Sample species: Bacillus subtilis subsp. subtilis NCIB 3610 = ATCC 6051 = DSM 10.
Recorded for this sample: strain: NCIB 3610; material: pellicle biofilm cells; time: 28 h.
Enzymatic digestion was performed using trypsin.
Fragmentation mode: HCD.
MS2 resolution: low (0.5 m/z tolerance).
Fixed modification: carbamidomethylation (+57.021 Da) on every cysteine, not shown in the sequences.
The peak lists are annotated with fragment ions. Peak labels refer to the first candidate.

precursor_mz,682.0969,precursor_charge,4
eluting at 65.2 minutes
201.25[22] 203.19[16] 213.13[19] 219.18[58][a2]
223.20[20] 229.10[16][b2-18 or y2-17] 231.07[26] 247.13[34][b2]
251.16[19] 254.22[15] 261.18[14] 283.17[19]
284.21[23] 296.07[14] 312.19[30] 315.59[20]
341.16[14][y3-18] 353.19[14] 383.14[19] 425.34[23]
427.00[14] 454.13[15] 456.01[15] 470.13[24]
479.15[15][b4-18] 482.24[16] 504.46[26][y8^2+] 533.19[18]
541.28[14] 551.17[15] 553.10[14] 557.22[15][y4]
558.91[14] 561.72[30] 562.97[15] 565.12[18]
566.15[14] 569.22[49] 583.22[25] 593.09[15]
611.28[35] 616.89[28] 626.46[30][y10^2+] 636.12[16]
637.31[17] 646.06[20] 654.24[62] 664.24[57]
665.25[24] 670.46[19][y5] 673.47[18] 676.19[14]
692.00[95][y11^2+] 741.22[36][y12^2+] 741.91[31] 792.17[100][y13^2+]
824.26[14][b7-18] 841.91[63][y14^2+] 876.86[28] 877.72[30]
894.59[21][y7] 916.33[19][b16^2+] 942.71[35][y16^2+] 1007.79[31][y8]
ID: VFYSDTEMAVTVMEDLSHLK(+70.04)IAR [0.75]